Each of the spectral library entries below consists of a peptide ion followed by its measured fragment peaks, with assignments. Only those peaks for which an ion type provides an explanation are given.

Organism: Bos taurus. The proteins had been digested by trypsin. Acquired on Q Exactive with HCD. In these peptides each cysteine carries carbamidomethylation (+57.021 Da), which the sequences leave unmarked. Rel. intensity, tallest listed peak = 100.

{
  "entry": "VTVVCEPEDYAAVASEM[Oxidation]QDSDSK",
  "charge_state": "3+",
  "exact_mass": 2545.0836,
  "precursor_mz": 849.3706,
  "ms2": [[147.112,17.1,"y1"],[183.111,14.9,"b2-H2O"],[234.144,28.7,"y2"],[282.179,45.2,"b3-H2O"],[300.190,20.0,"b3"],[551.228,23.5,"y5"],[576.232,19.0,"internal-PEDYA"],[688.333,18.8,"b6"],[826.326,29.5,"y7"],[1029.448,58.2,"b9"],[1042.407,100.0,"y9"],[1049.436,40.9,"y10-CH4SO"],[1113.439,93.1,"y10"],[1192.518,18.9,"b10"],[1212.510,28.0,"y11"],[1263.567,23.9,"b11"],[1283.535,29.7,"y12"]]
}
Confidence: 0.99

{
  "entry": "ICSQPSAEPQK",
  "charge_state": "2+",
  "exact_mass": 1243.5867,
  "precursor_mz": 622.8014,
  "ms2": [[147.113,11.5,"y1"],[198.087,6.1,"internal-SQ-H2O"],[216.097,7.0,"internal-SQ"],[226.120,12.6,"internal-QP"],[246.127,13.2,"a2"],[248.069,4.0,"internal-CS"],[258.143,3.7,"y2-NH3"],[274.123,48.2,"b2"],[358.118,4.9,"internal-CSQ-H2O"],[361.157,7.0,"b3"],[372.226,45.0,"y3"],[376.128,7.2,"internal-CSQ"],[378.698,7.5,"y7^2"],[385.170,5.2,"internal-PSAE"],[471.200,6.0,"b4-H2O"],[477.234,5.3,"y9-H2O^2"],[483.258,5.9,"y4-H2O"],[489.211,7.8,"b4"],[566.254,7.1,"y10^2"],[659.329,6.6,"y6"],[756.388,100.0,"y7"],[867.411,8.9,"y8-NH3"],[884.448,5.4,"y8"],[971.478,56.4,"y9"],[1131.510,9.7,"y10"]]
}
Confidence: 0.99